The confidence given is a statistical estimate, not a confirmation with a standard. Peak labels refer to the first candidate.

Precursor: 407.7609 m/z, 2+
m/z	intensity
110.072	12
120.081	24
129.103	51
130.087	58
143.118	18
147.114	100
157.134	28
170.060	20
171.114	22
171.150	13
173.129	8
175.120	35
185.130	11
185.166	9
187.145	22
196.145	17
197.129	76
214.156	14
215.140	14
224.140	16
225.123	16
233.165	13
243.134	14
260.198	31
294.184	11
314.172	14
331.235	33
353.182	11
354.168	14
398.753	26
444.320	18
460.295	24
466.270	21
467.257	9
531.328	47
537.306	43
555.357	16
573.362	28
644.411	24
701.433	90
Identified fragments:
| m/z | ion |
|---|---|
| 175.120 | y1 |
| 460.295 | y4 |
| 531.328 | y5 |
| 644.411 | y6 |
| 701.433 | y7 |
| 171.114 | b2 |
| 143.118 | a2 |
Candidates: {"IGLATALR": "favoured, 70%", "IGLATAIR": "outside chance, 30%"}
These differ only by I and L, which have the same mass.

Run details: The sample was digested using trypsin. Fragmentation was done with HCD.